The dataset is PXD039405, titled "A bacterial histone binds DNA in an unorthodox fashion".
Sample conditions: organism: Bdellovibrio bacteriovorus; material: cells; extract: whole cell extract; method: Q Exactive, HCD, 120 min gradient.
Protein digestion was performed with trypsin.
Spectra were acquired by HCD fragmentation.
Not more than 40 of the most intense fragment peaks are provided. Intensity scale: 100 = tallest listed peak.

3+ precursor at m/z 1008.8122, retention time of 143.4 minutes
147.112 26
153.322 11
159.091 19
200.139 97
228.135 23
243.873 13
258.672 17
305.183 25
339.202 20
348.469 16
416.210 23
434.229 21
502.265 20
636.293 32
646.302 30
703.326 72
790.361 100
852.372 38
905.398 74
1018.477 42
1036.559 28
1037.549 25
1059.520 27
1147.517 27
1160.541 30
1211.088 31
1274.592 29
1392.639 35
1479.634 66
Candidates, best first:
1. SPVMFWAGLDGTLGISGTSELDSGPDESAK, probability 90%
Mods: none
Precursor error: +2.6 ppm
Explained intensity: 65%
Backbone bonds with an ion: 11 of 29
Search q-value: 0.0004
Organism: Bdellovibrio bacteriovorus
Measured neutral mass: 3023.415 Da
Fragment ions:
147.112  y1
159.091  imm(W)
200.139  y2-H2O
305.183  y3
416.210  y4-H2O
434.229  y4
646.302  y6
703.326  y7
790.361  y8
905.398  y9
1018.477  y10
1147.517  y11
1392.639  y14
1479.634  y15